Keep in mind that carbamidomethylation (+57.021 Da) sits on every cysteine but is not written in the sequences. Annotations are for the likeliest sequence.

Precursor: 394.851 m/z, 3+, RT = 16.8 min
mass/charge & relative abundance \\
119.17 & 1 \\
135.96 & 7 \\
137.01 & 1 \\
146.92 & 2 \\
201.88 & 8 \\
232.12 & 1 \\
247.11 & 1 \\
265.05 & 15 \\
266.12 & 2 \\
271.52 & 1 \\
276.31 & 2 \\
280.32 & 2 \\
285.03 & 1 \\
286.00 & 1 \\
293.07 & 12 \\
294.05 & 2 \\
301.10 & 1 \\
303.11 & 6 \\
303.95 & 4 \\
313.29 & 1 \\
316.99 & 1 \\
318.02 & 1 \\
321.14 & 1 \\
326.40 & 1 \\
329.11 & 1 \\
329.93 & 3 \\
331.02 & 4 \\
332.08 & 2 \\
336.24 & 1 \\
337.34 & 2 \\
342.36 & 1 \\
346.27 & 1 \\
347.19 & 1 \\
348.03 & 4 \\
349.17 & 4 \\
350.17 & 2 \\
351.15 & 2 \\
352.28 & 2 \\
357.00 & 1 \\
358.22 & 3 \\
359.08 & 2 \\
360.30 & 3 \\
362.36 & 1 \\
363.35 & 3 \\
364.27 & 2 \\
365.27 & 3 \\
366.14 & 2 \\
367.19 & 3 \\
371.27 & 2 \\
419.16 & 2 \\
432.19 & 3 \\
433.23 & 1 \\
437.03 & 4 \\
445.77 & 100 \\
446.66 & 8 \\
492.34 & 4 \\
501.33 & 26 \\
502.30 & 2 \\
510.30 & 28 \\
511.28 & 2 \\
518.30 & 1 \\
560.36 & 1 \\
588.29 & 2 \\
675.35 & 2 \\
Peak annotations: 432.19 (y3), 445.77 (y7 2+), 510.30 (y8 2+), 293.07 (b2), 501.33 (y8-H2O 2+), 265.05 (a2), 433.23 (y3 M+1)
Candidate peptides:
1) YESQDKEQR: 0.99
Mods: none
Formula: C48H75N15O20
Theoretical neutral mass: 1181.5313 Da
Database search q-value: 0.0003
From protein: Glucose-regulated protein 78 (TCDM_07868, V5B942)
Location: 361-369
Species: Trypanosoma cruzi
Stretches of unproven order: S3-K6, E7-R9

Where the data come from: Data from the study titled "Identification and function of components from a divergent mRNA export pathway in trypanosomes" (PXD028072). Sample from Trypanosoma cruzi Dm28c. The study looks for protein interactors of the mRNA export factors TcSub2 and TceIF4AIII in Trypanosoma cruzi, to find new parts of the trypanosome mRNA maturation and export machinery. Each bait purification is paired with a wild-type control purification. The sample: strain: Dm28c; genotype: wild type. Digest: trypsin. Which instrument? LTQ Orbitrap XL ETD. MS2 resolution: low (0.5 m/z tolerance).